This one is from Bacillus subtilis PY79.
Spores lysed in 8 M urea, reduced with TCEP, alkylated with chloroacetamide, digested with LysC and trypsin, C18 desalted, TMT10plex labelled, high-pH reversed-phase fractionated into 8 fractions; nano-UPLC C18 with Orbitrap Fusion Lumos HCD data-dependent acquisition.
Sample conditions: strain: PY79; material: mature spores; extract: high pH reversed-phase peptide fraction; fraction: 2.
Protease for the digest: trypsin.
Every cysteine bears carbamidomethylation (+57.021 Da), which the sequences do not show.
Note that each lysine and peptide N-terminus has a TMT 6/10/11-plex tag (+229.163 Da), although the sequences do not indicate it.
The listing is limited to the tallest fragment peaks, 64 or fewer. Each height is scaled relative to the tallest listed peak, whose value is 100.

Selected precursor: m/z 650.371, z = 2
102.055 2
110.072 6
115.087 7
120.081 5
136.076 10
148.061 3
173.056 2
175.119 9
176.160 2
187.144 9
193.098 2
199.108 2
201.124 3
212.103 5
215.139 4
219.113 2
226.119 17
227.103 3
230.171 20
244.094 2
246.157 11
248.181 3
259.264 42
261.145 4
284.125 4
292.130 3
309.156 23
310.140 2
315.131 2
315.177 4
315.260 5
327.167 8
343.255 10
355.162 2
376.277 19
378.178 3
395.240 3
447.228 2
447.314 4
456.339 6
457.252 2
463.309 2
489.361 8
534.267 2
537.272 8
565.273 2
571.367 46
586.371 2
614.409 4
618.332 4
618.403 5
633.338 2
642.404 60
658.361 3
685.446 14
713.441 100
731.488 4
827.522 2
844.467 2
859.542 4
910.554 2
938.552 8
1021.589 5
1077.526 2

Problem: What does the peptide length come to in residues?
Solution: Length: 10 residues.

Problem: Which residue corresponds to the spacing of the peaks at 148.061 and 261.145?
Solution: The distance between the peaks is 113.084, which fits the residue mass of leucine or isoleucine (L/I), 113.084.

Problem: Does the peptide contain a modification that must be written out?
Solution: None.

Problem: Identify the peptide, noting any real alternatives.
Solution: ILDAAPQTLE
ID confidence: 0.99

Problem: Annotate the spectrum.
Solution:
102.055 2 imm(E)
110.072 6 unassigned
115.087 7 unassigned
120.081 5 unassigned
136.076 10 unassigned
148.061 3 y(1)
173.056 2 unassigned
175.119 9 unassigned
176.160 2 unassigned
187.144 9 int. TL-CO
193.098 2 unassigned
199.108 2 unassigned
201.124 3 unassigned
212.103 5 unassigned
215.139 4 int. TL
219.113 2 unassigned
226.119 17 int. PQ
227.103 3 unassigned
230.171 20 tag ion
244.094 2 unassigned
246.157 11 unassigned
248.181 3 unassigned
259.264 42 unassigned
261.145 4 y(2)
284.125 4 unassigned
292.130 3 unassigned
309.156 23 int. PQT-H2O
310.140 2 unassigned
315.131 2 unassigned
315.177 4 unassigned
315.260 5 a(1)
327.167 8 int. PQT
343.255 10 b(1)
355.162 2 int. DAAP
376.277 19 unassigned
378.178 3 unassigned
395.240 3 unassigned
447.228 2 unassigned
447.314 4 unassigned
456.339 6 b(2)
457.252 2 unassigned
463.309 2 unassigned
489.361 8 unassigned
534.267 2 unassigned
537.272 8 unassigned
565.273 2 unassigned
571.367 46 b(3)
586.371 2 unassigned
614.409 4 a(4)
618.332 4 unassigned
618.403 5 unassigned
633.338 2 unassigned
642.404 60 b(4)
658.361 3 unassigned
685.446 14 a(5)
713.441 100 b(5)
731.488 4 unassigned
827.522 2 unassigned
844.467 2 unassigned
859.542 4 unassigned
910.554 2 a(7)
938.552 8 b(7)
1021.589 5 b(8)-H2O
1077.526 2 unassigned

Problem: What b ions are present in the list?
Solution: b1, b2, b3, b4, b5 and b7.